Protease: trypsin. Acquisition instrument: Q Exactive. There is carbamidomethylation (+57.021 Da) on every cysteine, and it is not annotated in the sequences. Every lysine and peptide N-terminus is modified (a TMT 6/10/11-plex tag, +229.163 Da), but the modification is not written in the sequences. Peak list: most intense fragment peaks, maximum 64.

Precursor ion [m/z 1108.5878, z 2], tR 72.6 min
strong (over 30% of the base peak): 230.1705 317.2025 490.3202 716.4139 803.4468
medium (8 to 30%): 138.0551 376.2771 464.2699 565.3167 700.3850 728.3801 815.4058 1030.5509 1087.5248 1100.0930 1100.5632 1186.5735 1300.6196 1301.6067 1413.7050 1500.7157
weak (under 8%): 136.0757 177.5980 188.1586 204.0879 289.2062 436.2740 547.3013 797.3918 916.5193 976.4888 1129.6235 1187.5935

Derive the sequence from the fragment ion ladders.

The neutral mass calculated from the precursor m/z 1108.5878 and charge 2+ is 2215.161 Da.

From a start of water plus a proton (19.018), the y ions read from the C-terminal end:
y1 376.2771: +357.2593 = K(+229.16)
y2 490.3202: +114.0431 = N
y4 716.4139: +226.0937 = a mass that would fit E + P
y5 803.4468: +87.0329 = S
y6 916.5193: +113.0725 = L/I
y8 1129.6235: +213.1042 = a mass that would fit G + R, or N + V
What remains between the final y ion and the whole peptide (MH+)? 1086.54 = an unread stretch

b series, reading in from the N-terminus, initial value a proton (1.007):
b1 317.2025: +316.1952 = S with the terminal +229.16
b2 464.2699: +147.0674 = F
b3 565.3167: +101.0468 = T
b4 728.3801: +163.0634 = Y
b5 815.4058: +87.0257 = S
b 1087.5248: +272.1190 = an unread stretch
b 1186.5735: +99.0487 = V
b 1300.6196: +114.0461 = N
b 1413.7050: +113.0854 = L/I

So far the sequence reads SFTYS[272.1190 Da]VNLS[226.0937 Da]NK, with masses in place of the unread parts. L is written for L/I.

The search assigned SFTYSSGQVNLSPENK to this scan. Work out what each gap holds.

272.1190: SGQ, 272.112 by calculation
226.0937: PE, 226.095 by calculation
Its calculated mass is 2215.153 Da, and the precursor gives 2215.161.

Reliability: 99%
What each peak is: 136.0757 imm Y, 230.1705 whole tag, 289.2062 a1, 317.2025 b1, 376.2771 y1, 436.2740 a2, 464.2699 b2, 490.3202 y2, 547.3013 b3-H2O, 565.3167 b3, 700.3850 a4, 716.4139 y4, 728.3801 b4, 797.3918 b5-H2O, 803.4468 y5, 815.4058 b5, 916.5193 y6, 1087.5248 b8, 1129.6235 y8, 1186.5735 b9, 1300.6196 b10, 1413.7050 b11